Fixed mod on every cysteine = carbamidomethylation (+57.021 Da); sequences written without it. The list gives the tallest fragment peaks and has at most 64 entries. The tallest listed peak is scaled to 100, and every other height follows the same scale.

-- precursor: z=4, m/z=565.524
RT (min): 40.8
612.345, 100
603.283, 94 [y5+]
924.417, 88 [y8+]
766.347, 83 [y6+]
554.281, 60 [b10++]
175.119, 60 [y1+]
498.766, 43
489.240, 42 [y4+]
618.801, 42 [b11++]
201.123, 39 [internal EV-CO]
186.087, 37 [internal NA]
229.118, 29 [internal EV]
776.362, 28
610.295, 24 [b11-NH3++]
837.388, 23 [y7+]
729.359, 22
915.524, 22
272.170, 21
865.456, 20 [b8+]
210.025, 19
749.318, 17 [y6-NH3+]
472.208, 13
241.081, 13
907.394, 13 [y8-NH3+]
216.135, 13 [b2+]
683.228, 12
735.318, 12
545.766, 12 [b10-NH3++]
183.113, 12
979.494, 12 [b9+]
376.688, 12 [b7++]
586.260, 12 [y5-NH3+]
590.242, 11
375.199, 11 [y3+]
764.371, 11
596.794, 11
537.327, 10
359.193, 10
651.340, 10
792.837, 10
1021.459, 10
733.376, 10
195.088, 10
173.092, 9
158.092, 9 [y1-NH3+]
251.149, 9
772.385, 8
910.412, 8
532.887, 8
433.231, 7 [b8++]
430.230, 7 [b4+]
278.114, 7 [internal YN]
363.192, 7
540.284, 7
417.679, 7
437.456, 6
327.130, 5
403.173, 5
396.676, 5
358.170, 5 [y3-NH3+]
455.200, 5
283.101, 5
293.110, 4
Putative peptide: SKVN[Deamidated]NHALNQEVSAYNNAER
Probability correct: 75%
Could also be: SKVNN[Deamidated]HALNQEVSAYNNAER, probability 20%
Too few site-determining ions to place the modification firmly.
Organism: Salmo salar

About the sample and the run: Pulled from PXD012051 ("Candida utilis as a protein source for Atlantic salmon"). The sample was sourced from Salmo salar. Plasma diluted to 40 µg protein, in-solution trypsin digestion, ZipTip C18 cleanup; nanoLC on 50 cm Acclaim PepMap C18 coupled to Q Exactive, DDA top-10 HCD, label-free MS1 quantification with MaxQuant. The proteins had been digested by trypsin. The peptides were measured on Q Exactive.